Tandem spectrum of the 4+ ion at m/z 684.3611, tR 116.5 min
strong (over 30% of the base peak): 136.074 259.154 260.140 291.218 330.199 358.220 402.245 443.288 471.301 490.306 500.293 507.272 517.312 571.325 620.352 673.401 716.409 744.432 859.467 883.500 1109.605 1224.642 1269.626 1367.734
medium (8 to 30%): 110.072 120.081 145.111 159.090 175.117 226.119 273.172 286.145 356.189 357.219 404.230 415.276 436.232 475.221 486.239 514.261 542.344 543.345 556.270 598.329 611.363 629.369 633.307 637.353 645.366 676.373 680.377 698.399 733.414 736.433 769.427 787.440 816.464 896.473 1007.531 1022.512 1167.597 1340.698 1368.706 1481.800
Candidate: [iTRAQ4plex]-NVIASSAPQISAFHAEAYGWAQK[iTRAQ4plex]
P(correct): 0.99
Molecular formula: C119[13C]6H188N32[15N]2O35
Theoretical neutral mass: 2733.4118 Da
Mass error: +1.3 ppm
Explained intensity: 32%
Backbone bonds with an ion: 12 of 22
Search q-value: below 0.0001
Protein's organism: Acidithiobacillus ferrooxidans
Observed mass: 2733.415 Da
Matched peaks: 358.220 -> b2, 471.301 -> b3, 259.154 -> b1, 490.306 -> y3, 136.074 -> imm(Y), 291.218 -> y1, 716.409 -> b6, 402.245 -> y2-NH3, 145.111 -> intact tag, 611.363 -> b5-H2O, 787.440 -> b7, 110.072 -> imm(H), 698.399 -> b6-H2O, 733.414 -> y5, 542.344 -> b4, 769.427 -> b7-H2O, 120.081 -> imm(F), 1167.597 -> y9, 896.473 -> y6, 629.369 -> b5, 159.090 -> imm(W)

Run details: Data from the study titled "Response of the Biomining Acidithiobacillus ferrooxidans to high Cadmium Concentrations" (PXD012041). The sample is from Acidithiobacillus ferrooxidans ATCC 53993. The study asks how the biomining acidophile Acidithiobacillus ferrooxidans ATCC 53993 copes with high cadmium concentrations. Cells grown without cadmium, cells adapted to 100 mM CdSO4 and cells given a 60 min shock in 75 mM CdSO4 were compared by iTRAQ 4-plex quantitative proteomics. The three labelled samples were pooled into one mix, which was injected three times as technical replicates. The peptides result from digestion with trypsin. Instrument of acquisition: TripleTOF 5600.